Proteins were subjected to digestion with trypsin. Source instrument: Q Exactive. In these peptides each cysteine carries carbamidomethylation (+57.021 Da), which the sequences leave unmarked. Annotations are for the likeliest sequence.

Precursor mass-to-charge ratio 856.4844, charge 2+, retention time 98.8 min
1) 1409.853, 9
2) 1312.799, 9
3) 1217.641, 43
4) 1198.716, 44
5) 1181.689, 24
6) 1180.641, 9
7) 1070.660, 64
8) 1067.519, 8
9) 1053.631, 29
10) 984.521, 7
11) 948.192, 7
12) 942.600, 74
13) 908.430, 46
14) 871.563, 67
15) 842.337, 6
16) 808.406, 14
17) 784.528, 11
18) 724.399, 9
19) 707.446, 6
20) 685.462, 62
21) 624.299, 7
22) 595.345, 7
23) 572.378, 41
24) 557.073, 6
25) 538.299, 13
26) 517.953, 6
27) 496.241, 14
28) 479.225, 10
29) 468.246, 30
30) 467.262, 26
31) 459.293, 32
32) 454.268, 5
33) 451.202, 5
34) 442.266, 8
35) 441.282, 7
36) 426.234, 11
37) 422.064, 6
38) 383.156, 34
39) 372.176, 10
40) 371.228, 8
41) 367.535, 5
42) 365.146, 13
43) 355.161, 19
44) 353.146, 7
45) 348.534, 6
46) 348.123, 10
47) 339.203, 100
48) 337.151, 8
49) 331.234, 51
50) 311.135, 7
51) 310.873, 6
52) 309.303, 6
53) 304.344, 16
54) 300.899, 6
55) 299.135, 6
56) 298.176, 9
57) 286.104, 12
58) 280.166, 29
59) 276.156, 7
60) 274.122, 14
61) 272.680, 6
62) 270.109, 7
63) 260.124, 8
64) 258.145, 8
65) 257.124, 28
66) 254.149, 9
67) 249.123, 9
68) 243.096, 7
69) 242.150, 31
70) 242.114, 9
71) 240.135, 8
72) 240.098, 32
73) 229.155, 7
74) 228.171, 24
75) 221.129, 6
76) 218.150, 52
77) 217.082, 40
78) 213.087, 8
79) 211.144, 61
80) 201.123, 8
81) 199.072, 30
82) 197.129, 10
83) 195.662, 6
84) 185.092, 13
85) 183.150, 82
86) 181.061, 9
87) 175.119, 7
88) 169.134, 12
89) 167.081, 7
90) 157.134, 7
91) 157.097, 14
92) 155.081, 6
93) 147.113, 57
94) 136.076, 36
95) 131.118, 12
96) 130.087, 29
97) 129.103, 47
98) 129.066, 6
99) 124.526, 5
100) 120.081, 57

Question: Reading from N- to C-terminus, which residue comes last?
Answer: Lysine, i.e. K.

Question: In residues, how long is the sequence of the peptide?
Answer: 16 residues long.

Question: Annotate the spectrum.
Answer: 147.113 = y(1) +K; 218.150 = y(2) +A; 331.234 = y(3) +L; 459.293 = y(4) +Q; 572.378 = y(5) +L; 685.462 = y(6) +L; 784.528 = y(7) +V; 871.563 = y(8) +S; 942.600 = y(9) +A; 1070.660 = y(10) +Q; 1198.716 = y(11) +Q; 217.082 = b(2) +ES; 129.103 = y(1)-H2O; 130.087 = y(1)-NH3; 201.123 = y(2)-NH3; 441.282 = y(4)-H2O; 442.266 = y(4)-NH3; 1053.631 = y(10)-NH3; 1181.689 = y(11)-NH3; 199.072 = b(2)-H2O; 286.104 = b(3)-H2O; 383.156 = b(4)-H2O; 496.241 = b(5)-H2O; 624.299 = b(6)-H2O; 240.135 = int(ASV-H2O); 258.145 = int(ASV); 280.166 = int(SPL-H2O); 298.176 = int(SPL); 339.203 = int(PLQ); 371.228 = int(ASVL); 426.234 = int(SPLQ); 467.262 = int(PLQQ); 538.299 = int(PLQQA)

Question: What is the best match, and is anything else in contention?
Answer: {"ESSPLQQASVLLQLAK": "near certain"}

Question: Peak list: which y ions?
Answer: y1, y2, y3, y4, y5, y6, y7, y8, y9, y10 and y11.